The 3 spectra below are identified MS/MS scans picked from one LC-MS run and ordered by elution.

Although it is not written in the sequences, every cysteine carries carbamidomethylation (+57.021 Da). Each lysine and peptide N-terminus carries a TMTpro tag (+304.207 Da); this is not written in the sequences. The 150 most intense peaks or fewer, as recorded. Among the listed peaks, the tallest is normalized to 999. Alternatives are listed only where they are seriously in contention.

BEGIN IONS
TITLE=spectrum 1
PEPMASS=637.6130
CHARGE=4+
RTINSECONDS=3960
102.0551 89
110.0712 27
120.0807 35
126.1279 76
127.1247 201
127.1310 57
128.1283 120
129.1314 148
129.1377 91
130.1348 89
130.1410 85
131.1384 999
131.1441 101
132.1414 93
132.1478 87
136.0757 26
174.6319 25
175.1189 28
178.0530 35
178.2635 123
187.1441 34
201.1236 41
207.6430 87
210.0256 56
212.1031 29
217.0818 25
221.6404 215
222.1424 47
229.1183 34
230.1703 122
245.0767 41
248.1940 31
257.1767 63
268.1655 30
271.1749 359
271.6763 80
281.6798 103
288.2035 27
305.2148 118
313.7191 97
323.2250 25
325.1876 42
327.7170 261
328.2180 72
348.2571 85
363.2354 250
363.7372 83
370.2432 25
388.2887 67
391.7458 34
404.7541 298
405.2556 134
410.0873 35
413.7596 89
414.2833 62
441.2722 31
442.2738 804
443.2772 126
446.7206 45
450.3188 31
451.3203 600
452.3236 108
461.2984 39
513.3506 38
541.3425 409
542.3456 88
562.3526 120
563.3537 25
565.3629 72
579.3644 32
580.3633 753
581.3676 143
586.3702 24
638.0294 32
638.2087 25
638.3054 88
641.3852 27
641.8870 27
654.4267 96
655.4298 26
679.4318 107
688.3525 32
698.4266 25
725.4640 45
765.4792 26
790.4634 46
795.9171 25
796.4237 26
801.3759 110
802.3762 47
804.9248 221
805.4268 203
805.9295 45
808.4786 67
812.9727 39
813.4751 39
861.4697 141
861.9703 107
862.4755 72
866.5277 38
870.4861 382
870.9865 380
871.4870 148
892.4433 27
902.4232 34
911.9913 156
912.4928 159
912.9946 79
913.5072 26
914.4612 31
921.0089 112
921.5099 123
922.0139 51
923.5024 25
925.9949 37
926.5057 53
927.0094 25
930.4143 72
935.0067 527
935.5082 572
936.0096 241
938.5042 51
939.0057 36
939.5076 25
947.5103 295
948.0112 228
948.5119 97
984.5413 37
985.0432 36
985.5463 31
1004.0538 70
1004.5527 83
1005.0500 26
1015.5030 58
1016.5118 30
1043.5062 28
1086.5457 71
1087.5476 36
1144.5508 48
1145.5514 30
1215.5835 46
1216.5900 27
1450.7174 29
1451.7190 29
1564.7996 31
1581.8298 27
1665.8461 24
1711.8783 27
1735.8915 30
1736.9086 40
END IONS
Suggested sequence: HVLATLGERLTEDEVEK (prob. 0.99)
Elemental formula: C99[13C]14H189N25[15N]4O36
Calculated monoisotopic mass: 2546.4201 Da
Explained intensity: 81%
Cleavages seen: 12 of 16
Taxon: Mus musculus
Peak labels:
m/z 102.0551: imm. E
m/z 110.0712: imm. H
m/z 126.1279: reporter
m/z 127.1247: reporter
m/z 127.1310: reporter
m/z 128.1283: reporter
m/z 129.1314: reporter
m/z 129.1377: reporter
m/z 130.1348: reporter
m/z 130.1410: reporter
m/z 131.1384: reporter
m/z 131.1441: reporter
m/z 132.1414: reporter
m/z 132.1478: reporter
m/z 201.1236: internal-EV-CO
m/z 217.0818: internal-ED-CO
m/z 221.6404: b1++
m/z 222.1424: b1++ isotope
m/z 229.1183: internal-EV
m/z 245.0767: internal-ED
m/z 271.1749: b2++
m/z 271.6763: b2++ isotope
m/z 281.6798: y2-H2O++
m/z 305.2148: whole tag
m/z 327.7170: b3++
m/z 328.2180: b3++ isotope
m/z 363.2354: b4++
m/z 363.7372: b4++ isotope
m/z 404.7541: b5-H2O++
m/z 405.2556: b5-H2O++ isotope
m/z 413.7596: b5++
m/z 414.2833: a1+
m/z 442.2738: b1+
m/z 443.2772: b1+ isotope
m/z 451.3203: y1+
m/z 452.3236: y1+ isotope
m/z 461.2984: b6-H2O++
m/z 513.3506: a2+
m/z 541.3425: b2+
m/z 542.3456: b2+ isotope
m/z 562.3526: y2-H2O+
m/z 563.3537: y2-H2O+ isotope
m/z 580.3633: y2+
m/z 581.3676: y2+ isotope
m/z 641.3852: b9++
m/z 641.8870: b9++ isotope
m/z 654.4267: b3+
m/z 655.4298: b3+ isotope
m/z 679.4318: y3+
m/z 725.4640: b4+
m/z 790.4634: y4-H2O+
m/z 795.9171: y11-H2O++
m/z 796.4237: y11-H2O++ isotope
m/z 804.9248: y11++
m/z 805.4268: y11++ isotope
m/z 805.9295: y11++ 2nd isotope
m/z 808.4786: y4+
m/z 812.9727: b12++
m/z 813.4751: b12++ isotope
m/z 861.4697: y12++
m/z 861.9703: y12++ isotope
m/z 862.4755: y12++ 2nd isotope
m/z 870.4861: b13++
m/z 870.9865: b13++ isotope
m/z 871.4870: b13++ 2nd isotope
m/z 911.9913: y13++
m/z 912.4928: y13++ isotope
m/z 912.9946: y13++ 2nd isotope
m/z 923.5024: y5+
m/z 925.9949: b14-H2O++
m/z 935.0067: b14++
m/z 935.5082: b14++ isotope
m/z 936.0096: b14++ 2nd isotope
m/z 938.5042: y14-H2O++
m/z 939.0057: y14-H2O++ isotope
m/z 939.5076: y14-H2O++ 2nd isotope
m/z 947.5103: y14++
m/z 948.0112: y14++ isotope
m/z 948.5119: y14++ 2nd isotope
m/z 984.5413: b15++
m/z 985.0432: b15++ isotope
m/z 985.5463: b15++ 2nd isotope
m/z 1004.0538: y15++
m/z 1004.5527: y15++ isotope
m/z 1005.0500: y15++ 2nd isotope

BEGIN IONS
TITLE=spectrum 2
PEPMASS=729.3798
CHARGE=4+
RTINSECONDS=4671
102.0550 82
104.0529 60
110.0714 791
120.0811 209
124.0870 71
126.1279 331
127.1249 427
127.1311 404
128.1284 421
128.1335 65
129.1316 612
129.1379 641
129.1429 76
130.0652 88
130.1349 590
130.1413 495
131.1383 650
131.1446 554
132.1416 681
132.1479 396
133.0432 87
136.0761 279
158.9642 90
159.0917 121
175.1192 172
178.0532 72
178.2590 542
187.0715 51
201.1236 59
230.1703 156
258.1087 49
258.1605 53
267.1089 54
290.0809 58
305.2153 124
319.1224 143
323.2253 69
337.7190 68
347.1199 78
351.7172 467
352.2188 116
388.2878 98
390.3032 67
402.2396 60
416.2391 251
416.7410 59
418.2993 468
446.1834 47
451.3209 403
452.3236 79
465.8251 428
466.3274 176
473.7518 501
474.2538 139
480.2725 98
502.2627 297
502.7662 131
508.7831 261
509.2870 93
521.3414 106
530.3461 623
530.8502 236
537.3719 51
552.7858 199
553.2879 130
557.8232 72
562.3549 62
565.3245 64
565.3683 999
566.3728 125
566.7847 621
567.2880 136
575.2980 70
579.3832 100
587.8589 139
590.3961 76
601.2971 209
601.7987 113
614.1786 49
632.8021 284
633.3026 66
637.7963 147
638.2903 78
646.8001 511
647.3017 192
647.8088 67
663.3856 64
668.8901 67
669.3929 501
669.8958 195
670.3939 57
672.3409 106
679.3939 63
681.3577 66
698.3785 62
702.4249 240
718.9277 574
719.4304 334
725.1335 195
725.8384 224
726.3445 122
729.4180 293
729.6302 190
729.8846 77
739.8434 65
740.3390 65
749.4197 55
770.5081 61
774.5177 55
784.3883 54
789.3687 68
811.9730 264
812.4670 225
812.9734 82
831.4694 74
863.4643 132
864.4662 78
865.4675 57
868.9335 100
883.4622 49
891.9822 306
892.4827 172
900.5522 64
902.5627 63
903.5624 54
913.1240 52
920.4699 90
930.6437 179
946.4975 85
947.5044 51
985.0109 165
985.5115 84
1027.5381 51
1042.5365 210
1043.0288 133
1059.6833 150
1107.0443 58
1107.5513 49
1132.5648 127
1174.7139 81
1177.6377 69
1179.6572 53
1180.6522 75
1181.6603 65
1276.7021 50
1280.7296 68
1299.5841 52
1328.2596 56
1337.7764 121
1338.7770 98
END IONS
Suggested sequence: LFHEDGECWVYDEPLLKR (prob. 0.99)
Elemental formula: C121[13C]14H202N28[15N]4O37S
Calculated monoisotopic mass: 2913.4980 Da
Explained intensity: 74%
Cleavages seen: 14 of 17
Taxon: Mus musculus
Peak labels:
m/z 102.0550: imm. E
m/z 110.0714: imm. H
m/z 120.0811: imm. F
m/z 126.1279: reporter
m/z 127.1249: reporter
m/z 127.1311: reporter
m/z 128.1284: reporter
m/z 128.1335: reporter
m/z 129.1316: reporter
m/z 129.1379: reporter
m/z 129.1429: reporter
m/z 130.1349: reporter
m/z 130.1413: reporter
m/z 131.1383: reporter
m/z 131.1446: reporter
m/z 132.1416: reporter
m/z 132.1479: reporter
m/z 133.0432: imm. C(cam)
m/z 136.0761: imm. Y
m/z 159.0917: imm. W
m/z 175.1192: y1+
m/z 187.0715: internal-GE
m/z 267.1089: internal-HE
m/z 290.0809: internal-EC
m/z 305.2153: whole tag
m/z 319.1224: internal-CW-CO
m/z 347.1199: internal-CW
m/z 351.7172: b3++
m/z 352.2188: b3++ isotope
m/z 390.3032: a1+
m/z 416.2391: b4++
m/z 416.7410: b4++ isotope
m/z 418.2993: b1+
m/z 446.1834: internal-CWV
m/z 465.8251: y5++
m/z 466.3274: y5++ isotope
m/z 473.7518: b5++
m/z 474.2538: b5++ isotope
m/z 502.2627: b6++
m/z 502.7662: b6++ isotope
m/z 521.3414: y6-H2O++
m/z 530.3461: y6++
m/z 530.8502: y6++ isotope
m/z 537.3719: a2+
m/z 565.3683: b2+
m/z 566.3728: b2+ isotope
m/z 566.7847: b7++
m/z 567.2880: b7++ isotope
m/z 587.8589: y7++
m/z 590.3961: y2-NH3+
m/z 637.7963: b8-H2O++
m/z 646.8001: b8++
m/z 647.3017: b8++ isotope
m/z 647.8088: b8++ 2nd isotope
m/z 669.3929: y8++
m/z 669.8958: y8++ isotope
m/z 670.3939: y8++ 2nd isotope
m/z 702.4249: b3+
m/z 718.9277: y9++
m/z 719.4304: y9++ isotope
m/z 725.1335: parent-NH3++++
m/z 739.8434: b9++
m/z 740.3390: b9++ isotope
m/z 789.3687: b10++
m/z 811.9730: y10++
m/z 831.4694: b4+
m/z 883.4622: y11-NH3++
m/z 891.9822: y11++
m/z 892.4827: y11++ isotope
m/z 930.6437: y5+
m/z 946.4975: b5+
m/z 947.5044: b5+ isotope
m/z 985.0109: y13++
m/z 985.5115: y13++ isotope
m/z 1042.5365: y14++
m/z 1059.6833: y6+
m/z 1107.0443: y15++
m/z 1107.5513: y15++ isotope
m/z 1132.5648: b7+
m/z 1174.7139: y7+
m/z 1337.7764: y8+
m/z 1338.7770: y8+ isotope

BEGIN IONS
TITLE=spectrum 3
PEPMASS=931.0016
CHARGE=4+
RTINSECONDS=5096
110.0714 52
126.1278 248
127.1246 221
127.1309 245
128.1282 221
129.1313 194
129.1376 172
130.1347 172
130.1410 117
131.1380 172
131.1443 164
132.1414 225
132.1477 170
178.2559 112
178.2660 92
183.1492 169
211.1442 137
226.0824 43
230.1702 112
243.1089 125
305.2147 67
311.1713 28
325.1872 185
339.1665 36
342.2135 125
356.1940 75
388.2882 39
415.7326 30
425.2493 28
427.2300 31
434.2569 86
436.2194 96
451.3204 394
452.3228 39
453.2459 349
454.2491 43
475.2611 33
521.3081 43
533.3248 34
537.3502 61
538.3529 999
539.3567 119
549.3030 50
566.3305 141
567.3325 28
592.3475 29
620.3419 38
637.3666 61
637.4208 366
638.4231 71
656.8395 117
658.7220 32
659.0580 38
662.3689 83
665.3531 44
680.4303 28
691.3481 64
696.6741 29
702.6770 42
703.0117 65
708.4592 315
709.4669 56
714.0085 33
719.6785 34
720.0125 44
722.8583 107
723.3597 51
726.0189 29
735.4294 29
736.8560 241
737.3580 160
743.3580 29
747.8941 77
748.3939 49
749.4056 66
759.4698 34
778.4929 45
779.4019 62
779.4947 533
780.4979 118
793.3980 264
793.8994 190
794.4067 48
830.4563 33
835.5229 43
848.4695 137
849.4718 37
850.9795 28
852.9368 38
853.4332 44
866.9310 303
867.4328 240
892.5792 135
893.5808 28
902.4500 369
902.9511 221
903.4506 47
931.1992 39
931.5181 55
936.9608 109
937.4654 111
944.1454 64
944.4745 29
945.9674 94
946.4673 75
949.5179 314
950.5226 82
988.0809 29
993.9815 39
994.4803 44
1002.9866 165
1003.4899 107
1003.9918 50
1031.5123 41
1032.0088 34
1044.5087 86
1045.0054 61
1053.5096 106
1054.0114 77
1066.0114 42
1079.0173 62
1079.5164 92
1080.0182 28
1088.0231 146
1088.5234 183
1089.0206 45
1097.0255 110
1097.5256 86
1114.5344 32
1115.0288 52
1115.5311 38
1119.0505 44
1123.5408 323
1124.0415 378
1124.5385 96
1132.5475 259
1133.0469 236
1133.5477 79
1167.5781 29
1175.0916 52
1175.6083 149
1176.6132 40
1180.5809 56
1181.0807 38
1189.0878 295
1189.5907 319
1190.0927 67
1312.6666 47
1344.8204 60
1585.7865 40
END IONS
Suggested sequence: EVESVTPEHCIFASNTSALPINQIAAVSK (prob. 0.99)
Elemental formula: C151[13C]14H268N38[15N]4O52S
Calculated monoisotopic mass: 3719.9690 Da
Explained intensity: 83%
Cleavages seen: 24 of 28
Taxon: Mus musculus
Peak labels:
m/z 110.0714: imm. H
m/z 126.1278: reporter
m/z 127.1246: reporter
m/z 127.1309: reporter
m/z 128.1282: reporter
m/z 129.1313: reporter
m/z 129.1376: reporter
m/z 130.1347: reporter
m/z 130.1410: reporter
m/z 131.1380: reporter
m/z 131.1443: reporter
m/z 132.1414: reporter
m/z 132.1477: reporter
m/z 183.1492: internal-LP-CO
m/z 211.1442: internal-LP
m/z 243.1089: internal-NQ
m/z 305.2147: whole tag
m/z 325.1872: internal-PIN
m/z 356.1940: internal-INQ
m/z 427.2300: internal-NQIA
m/z 434.2569: b1+
m/z 451.3204: y1+
m/z 452.3228: y1+ isotope
m/z 453.2459: internal-PINQ
m/z 454.2491: internal-PINQ isotope
m/z 533.3248: b2+
m/z 538.3529: y2+
m/z 539.3567: y2+ isotope
m/z 566.3305: internal-PINQI
m/z 567.3325: internal-PINQI isotope
m/z 637.3666: internal-PINQIA
m/z 637.4208: y3+
m/z 638.4231: y3+ isotope
m/z 656.8395: b9++
m/z 662.3689: b3+
m/z 708.4592: y4+
m/z 709.4669: y4+ isotope
m/z 736.8560: b10++
m/z 737.3580: b10++ isotope
m/z 749.4056: b4+
m/z 779.4947: y5+
m/z 780.4979: y5+ isotope
m/z 793.3980: b11++
m/z 793.8994: b11++ isotope
m/z 794.4067: b11++ 2nd isotope
m/z 830.4563: b5-H2O+
m/z 848.4695: b5+
m/z 849.4718: b5+ isotope
m/z 866.9310: b12++
m/z 867.4328: b12++ isotope
m/z 892.5792: y6+
m/z 893.5808: y6+ isotope
m/z 902.4500: b13++
m/z 902.9511: b13++ isotope
m/z 903.4506: b13++ 2nd isotope
m/z 936.9608: b14-H2O++
m/z 937.4654: b14-H2O++ isotope
m/z 945.9674: b14++
m/z 946.4673: b14++ isotope
m/z 949.5179: b6+
m/z 950.5226: b6+ isotope
m/z 993.9815: b15-H2O++
m/z 994.4803: b15-H2O++ isotope
m/z 1002.9866: b15++
m/z 1003.4899: b15++ isotope
m/z 1003.9918: b15++ 2nd isotope
m/z 1044.5087: b16-H2O++
m/z 1045.0054: b16-H2O++ isotope
m/z 1053.5096: b16++
m/z 1054.0114: b16++ isotope
m/z 1088.0231: b17-H2O++
m/z 1088.5234: b17-H2O++ isotope
m/z 1089.0206: b17-H2O++ 2nd isotope
m/z 1097.0255: b17++
m/z 1097.5256: b17++ isotope
m/z 1123.5408: b18-H2O++
m/z 1124.0415: b18-H2O++ isotope
m/z 1124.5385: b18-H2O++ 2nd isotope
m/z 1132.5475: b18++
m/z 1133.0469: b18++ isotope
m/z 1133.5477: b18++ 2nd isotope
m/z 1175.6083: b8+
m/z 1176.6132: b8+ isotope
m/z 1180.5809: b19-NH3++
m/z 1181.0807: b19-NH3++ isotope
m/z 1189.0878: b19++
m/z 1189.5907: b19++ isotope
m/z 1190.0927: b19++ 2nd isotope
m/z 1312.6666: b9+
m/z 1344.8204: y10+
m/z 1585.7865: b11+

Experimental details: In terms of species, the sample is from Mus musculus. Recorded for this sample: material: heart. Protease: trypsin. Instrument used: Orbitrap Fusion Lumos. Fragmentation used: HCD.